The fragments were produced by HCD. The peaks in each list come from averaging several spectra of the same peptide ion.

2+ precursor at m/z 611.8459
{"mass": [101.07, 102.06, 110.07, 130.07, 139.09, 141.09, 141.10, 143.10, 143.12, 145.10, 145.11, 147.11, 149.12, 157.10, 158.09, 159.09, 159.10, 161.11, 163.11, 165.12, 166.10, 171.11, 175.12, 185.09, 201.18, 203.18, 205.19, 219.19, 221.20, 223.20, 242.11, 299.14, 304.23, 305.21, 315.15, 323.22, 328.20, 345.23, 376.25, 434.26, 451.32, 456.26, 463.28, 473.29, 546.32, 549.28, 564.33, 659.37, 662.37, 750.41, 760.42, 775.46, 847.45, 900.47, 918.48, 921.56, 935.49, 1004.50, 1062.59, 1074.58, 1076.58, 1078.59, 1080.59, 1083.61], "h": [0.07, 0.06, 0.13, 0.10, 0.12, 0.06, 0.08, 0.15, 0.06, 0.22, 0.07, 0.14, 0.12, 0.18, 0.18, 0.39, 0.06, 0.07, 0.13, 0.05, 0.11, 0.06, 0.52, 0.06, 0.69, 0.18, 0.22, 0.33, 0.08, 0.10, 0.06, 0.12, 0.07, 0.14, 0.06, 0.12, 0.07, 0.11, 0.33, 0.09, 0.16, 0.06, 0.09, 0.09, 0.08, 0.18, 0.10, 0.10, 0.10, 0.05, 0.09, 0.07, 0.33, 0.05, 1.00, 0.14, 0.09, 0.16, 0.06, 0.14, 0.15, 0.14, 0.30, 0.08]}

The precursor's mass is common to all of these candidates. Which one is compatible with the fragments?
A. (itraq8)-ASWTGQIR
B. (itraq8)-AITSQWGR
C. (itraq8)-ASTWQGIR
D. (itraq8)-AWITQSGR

Chosen: C ((itraq8)-ASTWQGIR).

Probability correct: 99%
Fragment assignments: 175.12 is y1 | 159.09 is immonium W | 847.45 is y7 | 376.25 is b1 | 158.09 is y1-NH3 | 305.21 is cleaved tag | 345.23 is y3 | 659.37 is y5 | 564.33 is b3 | 760.42 is y6 | 935.49 is b6 | 463.28 is b2 | 473.29 is y4 | 546.32 is b3-H2O | 101.07 is immonium Q | 328.20 is y3-NH3 | 456.26 is y4-NH3 | 750.41 is b4